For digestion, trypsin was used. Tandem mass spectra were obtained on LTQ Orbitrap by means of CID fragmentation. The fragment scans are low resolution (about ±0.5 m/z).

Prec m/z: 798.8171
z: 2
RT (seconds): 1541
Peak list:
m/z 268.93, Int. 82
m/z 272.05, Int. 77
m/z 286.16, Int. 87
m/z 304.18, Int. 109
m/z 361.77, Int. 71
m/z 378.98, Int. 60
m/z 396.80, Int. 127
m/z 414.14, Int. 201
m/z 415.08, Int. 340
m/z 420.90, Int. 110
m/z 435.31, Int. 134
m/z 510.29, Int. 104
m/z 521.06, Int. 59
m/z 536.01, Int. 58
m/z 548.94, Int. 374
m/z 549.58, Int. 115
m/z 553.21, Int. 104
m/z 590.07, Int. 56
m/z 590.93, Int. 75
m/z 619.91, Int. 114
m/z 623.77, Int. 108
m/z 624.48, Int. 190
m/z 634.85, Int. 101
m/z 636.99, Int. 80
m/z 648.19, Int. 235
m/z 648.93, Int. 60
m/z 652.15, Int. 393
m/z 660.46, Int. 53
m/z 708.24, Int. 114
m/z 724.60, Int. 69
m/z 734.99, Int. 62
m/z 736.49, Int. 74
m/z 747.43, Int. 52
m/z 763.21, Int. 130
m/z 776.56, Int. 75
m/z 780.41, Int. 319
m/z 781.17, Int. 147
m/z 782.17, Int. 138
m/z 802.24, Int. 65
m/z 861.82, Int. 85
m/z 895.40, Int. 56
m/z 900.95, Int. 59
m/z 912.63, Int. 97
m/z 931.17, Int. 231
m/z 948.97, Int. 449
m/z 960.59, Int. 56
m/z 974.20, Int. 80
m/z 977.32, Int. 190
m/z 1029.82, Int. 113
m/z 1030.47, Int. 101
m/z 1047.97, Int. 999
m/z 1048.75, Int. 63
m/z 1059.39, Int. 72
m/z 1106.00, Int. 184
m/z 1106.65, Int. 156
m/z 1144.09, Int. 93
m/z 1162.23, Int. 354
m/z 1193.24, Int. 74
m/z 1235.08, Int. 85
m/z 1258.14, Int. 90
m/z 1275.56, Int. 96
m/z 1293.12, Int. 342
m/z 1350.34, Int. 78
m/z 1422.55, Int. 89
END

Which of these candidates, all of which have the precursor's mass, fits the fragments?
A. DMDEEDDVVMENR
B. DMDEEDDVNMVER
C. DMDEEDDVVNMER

(C)
The number of matched b and y ions is 13 for A, 13 for B and 17 for C.

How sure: high
Peak labels: y2 (304.18), y4 (548.94), y5 (648.19), y8 (977.32), y10 (1235.08), y11 (1350.34), b3 (361.77), b5 (619.91), b6 (734.99), b8 (948.97), b9 (1047.97), b10 (1162.23), b11 (1293.12), b8-H2O (931.17), b10-H2O (1144.09)